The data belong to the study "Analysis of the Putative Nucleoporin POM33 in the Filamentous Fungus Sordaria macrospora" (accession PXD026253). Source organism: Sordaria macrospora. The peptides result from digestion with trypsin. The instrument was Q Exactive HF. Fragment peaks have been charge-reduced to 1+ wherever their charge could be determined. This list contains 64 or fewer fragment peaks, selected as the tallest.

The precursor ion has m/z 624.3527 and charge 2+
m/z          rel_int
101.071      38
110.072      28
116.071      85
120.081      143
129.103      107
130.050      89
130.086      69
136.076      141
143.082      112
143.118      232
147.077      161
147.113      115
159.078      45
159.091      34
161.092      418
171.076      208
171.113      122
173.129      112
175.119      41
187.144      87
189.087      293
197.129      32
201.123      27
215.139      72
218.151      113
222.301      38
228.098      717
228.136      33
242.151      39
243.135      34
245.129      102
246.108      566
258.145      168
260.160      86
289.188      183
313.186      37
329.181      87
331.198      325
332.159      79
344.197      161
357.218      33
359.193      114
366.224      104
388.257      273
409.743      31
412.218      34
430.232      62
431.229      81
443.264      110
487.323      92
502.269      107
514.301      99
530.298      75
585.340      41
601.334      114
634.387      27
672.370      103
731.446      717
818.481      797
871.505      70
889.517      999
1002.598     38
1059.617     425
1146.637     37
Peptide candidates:
- TSGLASPFVVAAK [very high]
Chemical formula: C57H94N14O17 | Calculated monoisotopic mass: 1246.6921 Da | Mass error: -1.0 ppm | Matched intensity: 84% | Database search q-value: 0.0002 | Protein: Amino acid permease/ SLC12A domain-containing protein (SMACR_09323, A0A8S8ZNY9) | Location: 269-281 | Protein's organism: Sordaria macrospora | Precursor neutral mass: 1246.691 Da
Peak labels: 120.081 immonium F | 129.103 y1-H2O | 130.086 y1-NH3 | 143.082 int(AA) | 143.118 int(GL-CO) | 147.113 y1 | 159.078 int(AS) | 161.092 a2 | 171.076 b2-H2O | 171.113 int(GL) | 189.087 b2 | 201.123 y2-NH3 | 218.151 y2 | 228.098 b3-H2O | 242.151 int(GLA) | 245.129 int(PF) | 246.108 b3 | 258.145 int(SGL) | 289.188 y3 | 329.181 int(SGLA) | 331.198 a4 | 332.159 int(SPF) | 344.197 int(PFV) | 359.193 b4 | 366.224 y7^2 | 388.257 y4 | 409.743 y8^2 | 412.218 b5-H2O | 430.232 b5 | 431.229 int(SPFV) | 443.264 int(PFVV) | 487.323 y5 | 514.301 int(PFVVA) | 585.340 int(PFVVAA) | 634.387 y6 | 731.446 y7 | 818.481 y8 | 871.505 y9-H2O | 889.517 y9 | 1002.598 y10 | 1059.617 y11